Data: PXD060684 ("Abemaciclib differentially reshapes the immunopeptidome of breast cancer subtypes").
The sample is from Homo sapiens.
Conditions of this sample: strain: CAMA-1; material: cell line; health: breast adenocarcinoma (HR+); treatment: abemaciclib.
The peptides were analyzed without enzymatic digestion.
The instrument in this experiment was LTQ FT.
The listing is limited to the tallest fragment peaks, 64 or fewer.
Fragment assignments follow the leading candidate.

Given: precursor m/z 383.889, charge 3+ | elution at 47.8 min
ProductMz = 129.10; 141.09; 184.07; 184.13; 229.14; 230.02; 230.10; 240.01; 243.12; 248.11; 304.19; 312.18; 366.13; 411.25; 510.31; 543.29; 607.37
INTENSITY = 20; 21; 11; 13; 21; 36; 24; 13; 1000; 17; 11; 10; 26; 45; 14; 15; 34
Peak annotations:
y3: 411.25
y4: 510.31
y5: 607.37
y5 2+: 304.19
b4: 543.29
Candidates, best first:
* KIWDPVHRV (confidence 90%)
PTMs: none; Theoretical neutral mass: 1148.6455 Da; Intensity explained: 9%; Cleavages seen: 3 of 8; Measured neutral mass: 1148.645 Da